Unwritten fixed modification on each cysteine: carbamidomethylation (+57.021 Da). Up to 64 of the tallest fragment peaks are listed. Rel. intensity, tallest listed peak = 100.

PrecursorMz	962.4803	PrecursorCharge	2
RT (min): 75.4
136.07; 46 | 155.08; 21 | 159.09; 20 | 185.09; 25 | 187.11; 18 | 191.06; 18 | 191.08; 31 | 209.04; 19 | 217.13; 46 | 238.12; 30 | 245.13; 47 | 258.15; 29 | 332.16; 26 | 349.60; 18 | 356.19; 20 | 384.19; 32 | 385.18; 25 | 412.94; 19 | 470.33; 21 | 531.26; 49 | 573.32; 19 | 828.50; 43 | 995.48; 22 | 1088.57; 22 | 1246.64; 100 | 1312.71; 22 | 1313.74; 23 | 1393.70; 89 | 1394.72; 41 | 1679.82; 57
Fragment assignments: y6 (573.32); y8 +VR (828.50); y10 +ME (1088.57); y12 +GT (1246.64); y13 +F (1393.70); y16 +SAQ (1679.82); b2 +FP (245.13); b3 +S (332.16); b5 +AQ (531.26); b4-H2O (385.18); a2 (217.13); PS internal (185.09); PSAQ internal (384.19)
Peptide candidates:
1) FPSAQFGTMEVRPVTVAS (probable)
PTMs: none
Chemical formula: C86H134N22O26S
Theoretical neutral mass: 1922.9560 Da
Share of listed intensity explained: 58%
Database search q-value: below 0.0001
Stretches of unproven order: F1-P2, A4-Q5, G7-T8, M9-E10, V11-R12, P13-S18

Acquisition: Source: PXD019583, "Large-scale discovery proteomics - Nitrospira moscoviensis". In terms of species, the sample is from Nitrospira moscoviensis. Sample conditions: run type: fraction series; strain: M-1; genome: NZ_CP011801.1; material: cells; medium: NOB mineral salts medium with nitrite; setting: membrane bioreactor, steady state; extract: soluble protein fraction, high pH reversed-phase fractionated; fraction: high pH fraction 6. Protease used: trypsin. Run on Q Exactive.